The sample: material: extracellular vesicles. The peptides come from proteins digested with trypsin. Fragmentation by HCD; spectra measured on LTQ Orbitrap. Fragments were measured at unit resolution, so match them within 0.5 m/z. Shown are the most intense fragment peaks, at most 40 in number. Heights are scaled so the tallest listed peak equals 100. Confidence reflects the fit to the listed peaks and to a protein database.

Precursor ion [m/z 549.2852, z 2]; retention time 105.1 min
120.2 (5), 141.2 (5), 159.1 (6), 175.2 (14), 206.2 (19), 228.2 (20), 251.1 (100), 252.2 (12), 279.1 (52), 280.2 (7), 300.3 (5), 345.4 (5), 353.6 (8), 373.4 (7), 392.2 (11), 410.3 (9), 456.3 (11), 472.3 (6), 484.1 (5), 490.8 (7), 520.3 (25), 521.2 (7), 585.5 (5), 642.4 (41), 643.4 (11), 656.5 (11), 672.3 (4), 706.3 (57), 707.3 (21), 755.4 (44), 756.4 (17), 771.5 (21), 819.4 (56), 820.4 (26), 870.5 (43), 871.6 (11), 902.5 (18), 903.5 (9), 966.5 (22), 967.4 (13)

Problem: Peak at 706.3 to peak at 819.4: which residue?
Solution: The match is leucine or isoleucine (L/I): gap 113.1, residue mass 113.1.

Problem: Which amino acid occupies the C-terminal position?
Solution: R, that is, arginine.

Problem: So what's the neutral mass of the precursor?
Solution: Take the m/z, subtract 1.00728, multiply what remains by 2, and you get 1096.556 Da.

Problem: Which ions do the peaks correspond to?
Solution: y1+ at 175.2 | y3+ at 373.4 | y4+ at 520.3 | y5+ at 706.3 | y5++ at 353.6 | y6+ at 819.4 | y6++ at 410.3 | y7+ at 966.5 | b2+ at 279.1 | b3+ at 392.2 | a2+ at 251.1 | Imm-F at 120.2 | Imm-W at 159.1 | y4+ M+1 at 521.2 | y6+ M+1 at 820.4 | y7+ M+1 at 967.4

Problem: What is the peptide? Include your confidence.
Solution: MFLWM(+15.99)VVR - confident

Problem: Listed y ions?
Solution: y1, y3, y4, y5, y6 and y7.

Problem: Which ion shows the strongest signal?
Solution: You are looking at a2+ at m/z 251.1, which corresponds to the first 2 residues (MF), charge 1+, minus CO.